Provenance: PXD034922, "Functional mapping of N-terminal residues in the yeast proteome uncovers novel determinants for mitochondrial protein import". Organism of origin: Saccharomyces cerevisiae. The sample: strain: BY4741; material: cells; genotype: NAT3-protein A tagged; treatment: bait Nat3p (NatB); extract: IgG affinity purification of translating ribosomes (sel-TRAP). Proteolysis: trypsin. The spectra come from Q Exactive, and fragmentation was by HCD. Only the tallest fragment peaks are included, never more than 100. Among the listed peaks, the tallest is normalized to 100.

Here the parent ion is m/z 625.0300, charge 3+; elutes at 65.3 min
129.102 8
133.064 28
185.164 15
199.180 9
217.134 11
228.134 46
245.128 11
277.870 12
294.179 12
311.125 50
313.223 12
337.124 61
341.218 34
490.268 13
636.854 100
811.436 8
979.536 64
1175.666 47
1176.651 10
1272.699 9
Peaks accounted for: 811.436 (y(6)); 979.536 (y(8)); 490.268 (y(8) 2+); 1175.666 (y(10)); 1272.699 (y(11)); 636.854 (y(11) 2+); 228.134 (b(3)); 341.218 (b(4)); 129.102 (y(1)-H2O); 313.223 (a(4)); 217.134 (internal-FP-CO); 245.128 (internal-FP); 294.179 (internal-PPV)
Best match: AGVIIFPPVPAFYTRPK [90%]
Modifications: none
Chemical formula: C93H141N21O20
Monoisotopic mass: 1872.0662 Da
Error: +1.1 ppm
Share of listed intensity explained: 67%
Backbone bonds with an ion: 6 of 16
From protein: Flavin prenyltransferase PAD1, mitochondrial (PAD1, P33751)
Protein's organism: Saccharomyces cerevisiae
Observed mass: 1872.068 Da
Order taken from the database: A1-V3, I5-F6, P8-V9, P10-A11, F12-K17